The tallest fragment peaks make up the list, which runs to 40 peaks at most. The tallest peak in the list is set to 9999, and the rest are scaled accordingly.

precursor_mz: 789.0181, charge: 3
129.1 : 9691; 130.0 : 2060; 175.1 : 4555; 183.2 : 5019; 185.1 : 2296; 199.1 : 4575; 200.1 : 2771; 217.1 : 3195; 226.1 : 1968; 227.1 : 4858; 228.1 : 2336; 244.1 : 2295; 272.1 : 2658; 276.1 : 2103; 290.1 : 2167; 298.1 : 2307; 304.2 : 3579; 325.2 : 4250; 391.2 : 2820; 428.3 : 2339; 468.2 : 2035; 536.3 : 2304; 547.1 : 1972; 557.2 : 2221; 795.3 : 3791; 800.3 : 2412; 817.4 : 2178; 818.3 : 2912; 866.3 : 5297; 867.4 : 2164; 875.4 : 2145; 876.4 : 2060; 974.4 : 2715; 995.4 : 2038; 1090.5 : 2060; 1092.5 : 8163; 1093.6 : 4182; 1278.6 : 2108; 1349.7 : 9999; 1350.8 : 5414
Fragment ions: 129.1 = y1-H2O | 175.1 = b2 | 272.1 = b3-H2O | 276.1 = y2 | 290.1 = b3 | 391.2 = b4 | 536.3 = y4 | 547.1 = a6 or y10^2 | 557.2 = b6-H2O | 795.3 = y7 | 818.3 = b9-H2O | 866.3 = y8 | 867.4 = y8 isotope | 995.4 = y9 | 1092.5 = y10 | 1093.6 = y10 isotope
ID: SSDTPSSSSPLNLPEAGSDMEEK
Probability: 90%
Elemental formula: C95H153N25O43S
Precursor mass error: +2.1 ppm
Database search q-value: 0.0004
Protein match: Capping protein inhibiting regulator of actin dynamics (Cracd, A0ABK0LCY4)
Location: 102-124

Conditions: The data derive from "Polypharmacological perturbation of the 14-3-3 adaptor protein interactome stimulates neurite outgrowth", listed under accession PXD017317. This one is from Rattus norvegicus. Recorded for this sample: material: cortical neuron lysate; time: 7 days in vitro; extract: GST-14-3-3 epsilon pull-down. Protein cleavage by trypsin. The measurements were made on Orbitrap Fusion. Fragment tolerance: 0.5 m/z.